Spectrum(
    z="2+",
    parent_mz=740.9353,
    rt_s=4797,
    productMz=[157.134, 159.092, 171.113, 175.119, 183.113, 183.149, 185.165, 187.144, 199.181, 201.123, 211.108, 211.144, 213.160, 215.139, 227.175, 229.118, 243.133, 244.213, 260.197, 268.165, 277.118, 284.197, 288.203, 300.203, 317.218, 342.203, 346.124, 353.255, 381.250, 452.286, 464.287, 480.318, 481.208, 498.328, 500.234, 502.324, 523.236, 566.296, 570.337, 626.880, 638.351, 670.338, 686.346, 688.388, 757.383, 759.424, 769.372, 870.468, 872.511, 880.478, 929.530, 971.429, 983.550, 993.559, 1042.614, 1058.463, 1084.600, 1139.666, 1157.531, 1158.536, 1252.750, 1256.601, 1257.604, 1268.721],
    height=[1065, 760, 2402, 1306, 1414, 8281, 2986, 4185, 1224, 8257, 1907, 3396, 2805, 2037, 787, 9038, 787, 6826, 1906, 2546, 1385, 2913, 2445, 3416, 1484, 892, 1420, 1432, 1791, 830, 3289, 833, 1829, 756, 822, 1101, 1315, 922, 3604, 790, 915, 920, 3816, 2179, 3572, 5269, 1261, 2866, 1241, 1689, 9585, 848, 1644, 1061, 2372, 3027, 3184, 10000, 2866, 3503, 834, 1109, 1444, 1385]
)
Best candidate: EVLPIGIAGELEIK (99%)
Share of listed intensity explained: 41% | Backbone bonds with an ion: 9 of 13 | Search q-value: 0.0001 | Protein's organism: Entamoeba histolytica | Precursor neutral mass: 1479.856 Da
What each peak is:
260.197	y2+
502.324	y4+
688.388	y6+
759.424	y7+
872.511	y8+
929.530	y9+
1042.614	y10+
1139.666	y11+
570.337	y11++
1252.750	y12+
626.880	y12++
229.118	b2+
342.203	b3+
211.108	b2-H2O+
201.123	a2+
268.165	internal PIG
284.197	internal IGI
381.250	internal LPIG
452.286	internal PIGIA

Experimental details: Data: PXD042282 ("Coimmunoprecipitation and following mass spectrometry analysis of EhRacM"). Biological source: Entamoeba histolytica HM-1:IMSS. The sample: strain: HM-1:IMSS; material: trophozoites; genotype: empty vector (pEhEx-HA mock); treatment: DSP crosslinking; medium: BIS medium; extract: anti-HA co-immunoprecipitation eluate. The protease used was trypsin. The spectra were recorded on Orbitrap Fusion Lumos.